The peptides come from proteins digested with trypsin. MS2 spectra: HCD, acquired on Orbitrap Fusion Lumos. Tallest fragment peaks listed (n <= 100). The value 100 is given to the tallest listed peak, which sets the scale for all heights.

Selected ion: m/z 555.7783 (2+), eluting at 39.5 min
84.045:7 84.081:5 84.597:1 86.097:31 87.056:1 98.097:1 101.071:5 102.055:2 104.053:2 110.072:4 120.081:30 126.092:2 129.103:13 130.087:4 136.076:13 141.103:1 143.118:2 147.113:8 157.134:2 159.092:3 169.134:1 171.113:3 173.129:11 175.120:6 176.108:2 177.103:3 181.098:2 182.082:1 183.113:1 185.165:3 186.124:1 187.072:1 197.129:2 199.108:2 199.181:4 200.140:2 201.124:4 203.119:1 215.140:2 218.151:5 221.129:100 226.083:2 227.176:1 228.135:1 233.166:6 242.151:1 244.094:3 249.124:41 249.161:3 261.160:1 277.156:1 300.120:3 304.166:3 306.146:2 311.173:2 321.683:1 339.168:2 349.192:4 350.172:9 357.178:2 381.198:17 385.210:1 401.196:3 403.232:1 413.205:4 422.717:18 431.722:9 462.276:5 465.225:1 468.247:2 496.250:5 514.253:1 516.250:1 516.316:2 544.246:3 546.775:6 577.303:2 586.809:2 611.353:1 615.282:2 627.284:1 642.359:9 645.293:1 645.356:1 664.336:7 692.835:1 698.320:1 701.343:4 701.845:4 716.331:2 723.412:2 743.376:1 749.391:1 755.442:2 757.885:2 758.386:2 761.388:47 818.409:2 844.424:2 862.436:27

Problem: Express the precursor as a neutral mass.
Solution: 1109.542 Da, obtained as 2 × (m/z − 1.00728).

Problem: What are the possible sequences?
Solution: TFTPSDLMAK
Est. probability: 99%

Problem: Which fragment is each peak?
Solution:
a2	221.13
y7	761.39
b2	249.12
immonium L/I	86.10
immonium F	120.08
y8	862.44
y8-H2O^2	422.72
y7^2	381.20
y1-H2O	129.10
y8^2	431.72
b3	350.17
y1	147.11
y6	664.34
precursor-H2O^2	546.78
immonium K-NH3	84.08
y4	462.28
y2	218.15
y9-H2O^2	496.25
y3	349.19
y2-NH3	201.12
y1-NH3	130.09
int PSDL	413.21
int TP-CO	171.11
int PSD	300.12
int PSDLM	544.25
int PSDLMA	615.28
y5	577.30
int TP	199.11
y2-H2O	200.14
immonium M	104.05
y8-H2O	844.42
int TP-H2O	181.10
b5-H2O	516.25
y7-H2O	743.38

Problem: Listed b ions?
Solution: b2 and b3.

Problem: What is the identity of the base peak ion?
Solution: The signal at m/z 221.129 is annotated a2: the first 2 residues (TF), charge 1+, minus CO.